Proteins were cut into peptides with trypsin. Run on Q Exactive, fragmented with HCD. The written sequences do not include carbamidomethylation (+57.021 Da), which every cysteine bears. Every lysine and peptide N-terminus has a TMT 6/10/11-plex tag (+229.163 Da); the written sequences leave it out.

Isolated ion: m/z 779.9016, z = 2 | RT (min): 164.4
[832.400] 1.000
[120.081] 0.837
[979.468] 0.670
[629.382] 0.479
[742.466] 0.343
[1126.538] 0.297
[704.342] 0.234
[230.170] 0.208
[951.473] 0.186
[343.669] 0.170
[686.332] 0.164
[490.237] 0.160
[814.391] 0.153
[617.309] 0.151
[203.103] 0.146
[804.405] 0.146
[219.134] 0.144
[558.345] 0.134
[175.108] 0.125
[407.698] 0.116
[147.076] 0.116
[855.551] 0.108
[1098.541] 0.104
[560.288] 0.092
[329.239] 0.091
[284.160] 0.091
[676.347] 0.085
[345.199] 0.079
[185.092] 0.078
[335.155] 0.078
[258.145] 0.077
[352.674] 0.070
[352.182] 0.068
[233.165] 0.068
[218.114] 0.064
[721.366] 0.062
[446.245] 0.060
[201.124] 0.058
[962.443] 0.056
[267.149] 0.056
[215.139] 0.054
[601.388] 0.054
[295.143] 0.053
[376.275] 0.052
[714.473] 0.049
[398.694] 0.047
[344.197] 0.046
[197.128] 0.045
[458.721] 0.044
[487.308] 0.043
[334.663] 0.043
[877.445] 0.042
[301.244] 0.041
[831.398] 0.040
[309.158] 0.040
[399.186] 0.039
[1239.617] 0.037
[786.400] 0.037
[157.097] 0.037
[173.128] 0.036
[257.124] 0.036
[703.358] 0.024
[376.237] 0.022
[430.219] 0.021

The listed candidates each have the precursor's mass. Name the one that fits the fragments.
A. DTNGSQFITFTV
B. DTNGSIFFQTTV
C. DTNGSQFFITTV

DTNGSQFFITTV, candidate C. Matched b and y ions: 8 for A, 7 for B and 10 for C.

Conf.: 99%
Labelled peaks: F immonium = 120.081 | internal-TT-CO = 175.108 | internal-TT-H2O = 185.092 | internal-IT-H2O = 197.128 | y2-H2O = 201.124 | internal-TT = 203.103 | internal-IT = 215.139 | y2 = 219.134 | cleaved tag = 230.170 | internal-FF-CO = 267.149 | internal-FF = 295.143 | b1 = 345.199 | b2 = 446.245 | b3 = 560.288 | b4 = 617.309 | a5 = 676.347 | b5-H2O = 686.332 | b5 = 704.342 | a6 = 804.405 | b6-H2O = 814.391 | b6 = 832.400 | a7 = 951.473 | b7-NH3 = 962.443 | b7 = 979.468 | a8 = 1098.541 | b8 = 1126.538 | b9 = 1239.617